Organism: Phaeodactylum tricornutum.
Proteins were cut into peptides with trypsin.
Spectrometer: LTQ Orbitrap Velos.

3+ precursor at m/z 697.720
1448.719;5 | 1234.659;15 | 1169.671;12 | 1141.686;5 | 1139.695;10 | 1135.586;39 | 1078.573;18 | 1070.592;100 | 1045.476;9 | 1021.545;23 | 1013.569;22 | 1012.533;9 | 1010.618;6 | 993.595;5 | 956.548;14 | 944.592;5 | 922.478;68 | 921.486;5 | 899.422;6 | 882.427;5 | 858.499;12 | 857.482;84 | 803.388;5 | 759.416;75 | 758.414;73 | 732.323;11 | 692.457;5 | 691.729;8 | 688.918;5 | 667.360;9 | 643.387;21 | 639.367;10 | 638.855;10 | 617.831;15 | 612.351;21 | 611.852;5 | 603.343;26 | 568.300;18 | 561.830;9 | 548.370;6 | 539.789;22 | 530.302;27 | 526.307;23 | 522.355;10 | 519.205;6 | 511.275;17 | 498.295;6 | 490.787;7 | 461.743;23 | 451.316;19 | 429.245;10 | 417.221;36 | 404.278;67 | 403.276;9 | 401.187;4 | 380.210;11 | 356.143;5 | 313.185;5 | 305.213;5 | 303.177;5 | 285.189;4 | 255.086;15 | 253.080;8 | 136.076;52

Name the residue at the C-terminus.
Arginine, i.e. R.

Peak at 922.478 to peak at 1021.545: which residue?
Between the peaks lies a gap of 99.067, matching valine (V), for which the residue mass is 99.068.

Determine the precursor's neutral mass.
Subtract 1.00728 from the m/z and multiply the result by 3: 2090.138 Da.

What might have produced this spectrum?
[iTRAQ8plex]-VPEEYVGGVVDLLNQR
Reliability: 99%

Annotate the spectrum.
136.076: immonium Y, 303.177: y2+, 305.213: cleaved tag, 313.185: int VGGV, 356.143: int PEE, 404.278: b1+, 417.221: y3+, 429.245: y7++, 519.205: int PEEY, 530.302: y4+, 643.387: y5+, 758.414: y6+, 759.416: b4+, 857.482: y7+, 922.478: b5+, 956.548: y8+, 1013.569: y9+, 1021.545: b6+, 1070.592: y10+, 1078.573: b7+, 1135.586: b8+, 1169.671: y11+, 1234.659: b9+

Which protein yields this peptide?
Tr-type G domain-containing protein (PHATRDRAFT_23444, B7GBQ5), residues 480 to 495.

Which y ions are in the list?
y2, y3, y4, y5, y6, y7, y8, y9, y10 and y11.

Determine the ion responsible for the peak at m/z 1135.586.
The peak at m/z 1135.586 is b8+: the first 8 residues (VPEEYVGG), charge 1+.